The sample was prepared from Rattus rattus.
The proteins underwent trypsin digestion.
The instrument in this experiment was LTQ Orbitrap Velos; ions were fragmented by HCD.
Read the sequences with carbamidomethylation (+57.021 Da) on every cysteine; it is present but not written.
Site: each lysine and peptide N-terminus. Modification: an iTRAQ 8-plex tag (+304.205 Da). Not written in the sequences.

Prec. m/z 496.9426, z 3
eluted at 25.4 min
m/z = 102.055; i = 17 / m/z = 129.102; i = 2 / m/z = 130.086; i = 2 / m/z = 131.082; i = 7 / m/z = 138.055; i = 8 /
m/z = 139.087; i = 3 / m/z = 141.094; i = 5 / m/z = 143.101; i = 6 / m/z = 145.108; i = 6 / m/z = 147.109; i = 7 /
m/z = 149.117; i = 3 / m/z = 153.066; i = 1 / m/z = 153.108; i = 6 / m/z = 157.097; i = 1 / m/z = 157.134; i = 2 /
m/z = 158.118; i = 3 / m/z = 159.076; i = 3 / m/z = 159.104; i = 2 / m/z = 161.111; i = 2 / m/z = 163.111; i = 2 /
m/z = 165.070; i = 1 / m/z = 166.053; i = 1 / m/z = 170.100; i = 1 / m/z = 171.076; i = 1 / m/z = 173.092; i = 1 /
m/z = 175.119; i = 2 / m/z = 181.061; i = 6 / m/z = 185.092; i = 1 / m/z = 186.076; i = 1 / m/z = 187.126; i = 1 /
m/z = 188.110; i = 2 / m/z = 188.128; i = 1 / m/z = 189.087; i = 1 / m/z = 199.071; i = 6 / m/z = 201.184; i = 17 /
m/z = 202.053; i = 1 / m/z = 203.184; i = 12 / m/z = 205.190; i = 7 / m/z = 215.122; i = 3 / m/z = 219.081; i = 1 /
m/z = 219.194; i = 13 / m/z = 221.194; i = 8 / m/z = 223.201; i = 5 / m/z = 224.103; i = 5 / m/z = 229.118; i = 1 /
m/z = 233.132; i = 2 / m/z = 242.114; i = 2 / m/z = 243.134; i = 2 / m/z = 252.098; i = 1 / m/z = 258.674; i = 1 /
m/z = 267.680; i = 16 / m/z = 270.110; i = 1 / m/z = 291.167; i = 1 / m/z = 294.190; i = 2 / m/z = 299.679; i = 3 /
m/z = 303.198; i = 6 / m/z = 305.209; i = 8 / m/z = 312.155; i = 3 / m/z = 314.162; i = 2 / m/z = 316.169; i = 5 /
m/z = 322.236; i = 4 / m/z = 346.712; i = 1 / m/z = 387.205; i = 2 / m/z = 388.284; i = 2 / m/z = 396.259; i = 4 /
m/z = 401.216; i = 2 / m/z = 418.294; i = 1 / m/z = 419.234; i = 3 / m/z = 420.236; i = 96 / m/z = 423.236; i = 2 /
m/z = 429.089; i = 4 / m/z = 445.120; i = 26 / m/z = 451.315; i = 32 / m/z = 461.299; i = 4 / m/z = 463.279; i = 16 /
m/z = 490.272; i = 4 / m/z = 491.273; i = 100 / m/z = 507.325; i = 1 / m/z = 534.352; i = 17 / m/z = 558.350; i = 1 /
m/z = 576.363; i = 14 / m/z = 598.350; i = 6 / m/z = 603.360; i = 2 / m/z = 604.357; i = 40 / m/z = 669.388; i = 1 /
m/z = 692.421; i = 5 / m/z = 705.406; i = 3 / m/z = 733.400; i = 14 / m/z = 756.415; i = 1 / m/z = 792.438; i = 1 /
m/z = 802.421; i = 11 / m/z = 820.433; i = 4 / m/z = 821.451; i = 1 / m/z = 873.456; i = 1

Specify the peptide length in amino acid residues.
A total of 8 residues.

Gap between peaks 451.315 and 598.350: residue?
Observed difference: 147.035. Matching residue: methionine (M) with oxidation. Residue mass: 147.035.

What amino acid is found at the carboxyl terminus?
It is lysine (K).

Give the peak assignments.
y(1)+ = 451.315 | y(2)+ = 598.350 | y(2)++ = 299.679 | y(3)+ = 669.388 | y(4)+ = 756.415 | b(1)+ = 420.236 | b(2)+ = 491.273 | b(3)+ = 604.357 | b(4)+ = 733.400 | b(5)+ = 820.433 | y(2)-CH4SO+ = 534.352 | y(2)-CH4SO++ = 267.680 | y(2)-NH3++ = 291.167 | y(4)-CH4SO+ = 692.421 | y(5)-CH4SO+ = 821.451 | b(5)-H2O+ = 802.421 | b(6)-H2O+ = 873.456 | a(2)+ = 463.279 | a(3)+ = 576.363 | a(4)+ = 705.406 | a(5)+ = 792.438 | int. SA-CO = 131.082 | int. SA = 159.076 | int. AM[Oxidation] = 219.081 | int. LE = 243.134 | immonium E = 102.055 | whole tag = 305.209

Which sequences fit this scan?
DALESAM[Oxidation]K (99%)